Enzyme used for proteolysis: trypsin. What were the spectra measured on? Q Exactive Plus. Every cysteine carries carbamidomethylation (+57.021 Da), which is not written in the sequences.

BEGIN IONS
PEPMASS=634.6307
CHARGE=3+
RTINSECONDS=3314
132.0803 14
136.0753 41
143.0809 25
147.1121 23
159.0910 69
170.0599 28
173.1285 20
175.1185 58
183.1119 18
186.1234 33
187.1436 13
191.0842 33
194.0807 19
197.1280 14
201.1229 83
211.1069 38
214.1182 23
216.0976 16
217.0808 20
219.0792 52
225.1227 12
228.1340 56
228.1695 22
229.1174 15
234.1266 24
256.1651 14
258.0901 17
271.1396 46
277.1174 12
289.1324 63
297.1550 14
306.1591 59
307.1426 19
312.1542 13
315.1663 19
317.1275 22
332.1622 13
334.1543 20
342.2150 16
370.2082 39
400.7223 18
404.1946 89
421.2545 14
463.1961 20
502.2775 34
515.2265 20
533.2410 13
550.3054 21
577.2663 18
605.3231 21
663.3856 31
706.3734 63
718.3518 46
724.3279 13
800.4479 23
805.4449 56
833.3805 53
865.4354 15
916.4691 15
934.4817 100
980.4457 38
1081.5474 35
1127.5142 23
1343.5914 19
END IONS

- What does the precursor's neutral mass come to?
  The m/z less the proton mass (1.00728), all multiplied by 3, is 1900.870 Da.

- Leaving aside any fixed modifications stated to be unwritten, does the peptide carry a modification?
  Yes, deamidation on N10.

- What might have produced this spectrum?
  VQSMLSEFFN[+0.9840]GKEPCK (near certain)

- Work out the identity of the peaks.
  147.1121 = y1, 307.1426 = y2, 404.1946 = y3, 533.2410 = y4, 718.3518 = y6, 833.3805 = y7, 980.4457 = y8, 1127.5142 = y9, 1343.5914 = y11, 228.1340 = b2, 315.1663 = b3, 289.1324 = y2-H2O, 515.2265 = y4-H2O, 211.1069 = b2-NH3, 297.1550 = b3-H2O, 332.1622 = int. SML

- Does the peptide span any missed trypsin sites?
  After K12; 1 in total.

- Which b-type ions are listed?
  b2 and b3.

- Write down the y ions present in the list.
  y1, y2, y3, y4, y6, y7, y8, y9 and y11.

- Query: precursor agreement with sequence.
  Since the calculated m/z is 634.6306, the error works out to +0.2 ppm.